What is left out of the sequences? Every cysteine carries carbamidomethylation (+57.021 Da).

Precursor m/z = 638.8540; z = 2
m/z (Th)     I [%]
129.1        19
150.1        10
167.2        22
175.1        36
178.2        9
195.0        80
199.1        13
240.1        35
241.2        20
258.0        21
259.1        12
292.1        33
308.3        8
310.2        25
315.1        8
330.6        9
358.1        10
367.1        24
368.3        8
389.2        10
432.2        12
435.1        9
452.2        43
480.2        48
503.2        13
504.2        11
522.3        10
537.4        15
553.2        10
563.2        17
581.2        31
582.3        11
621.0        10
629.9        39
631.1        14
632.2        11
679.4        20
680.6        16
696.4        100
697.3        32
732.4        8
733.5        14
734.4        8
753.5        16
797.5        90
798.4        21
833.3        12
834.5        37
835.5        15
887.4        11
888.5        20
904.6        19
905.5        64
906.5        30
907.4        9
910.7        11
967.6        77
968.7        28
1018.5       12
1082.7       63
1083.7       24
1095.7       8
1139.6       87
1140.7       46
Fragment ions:
a2 167.2
y1 175.1
b2 195.0
b3-H2O 292.1
b3 310.2
b4 367.1
b4 isotope 368.3
y3 389.2
a5 452.2
b5 480.2
a6 553.2
b6-H2O 563.2
b6 581.2
b6 isotope 582.3
parent-H2O^2 629.9
y6-NH3 679.4
y6 696.4
y6 isotope 697.3
y7 797.5
y7 isotope 798.4
b9 888.5
y8 910.7
y9 967.6
y9 isotope 968.7
y10 1082.7
y10 isotope 1083.7
y11 1139.6
y11 isotope 1140.7
Candidates, best first: {"HGDGITPPIITR": 0.99}
PTMs: none | Chemical formula: C56H93N17O17 | Calculated mass: 1275.6935 Da | Mass error: -0.1 ppm | Share of listed intensity explained: 65% | Cleavages seen: 8 of 11 | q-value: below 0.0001 | Order not shown by the fragments: P7-I9, I10-T11

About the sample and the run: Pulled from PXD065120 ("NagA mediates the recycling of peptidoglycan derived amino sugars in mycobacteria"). The sample was obtained from Mycolicibacterium smegmatis. Sample details: material: whole cells; medium: Middlebrook 7H9; time: mid-exponential phase (OD600 0.8); genotype: nagA deletion mutant. Protease used: trypsin. Mass spectrometer: Orbitrap Fusion. Fragment m/z values are accurate only to about 0.5.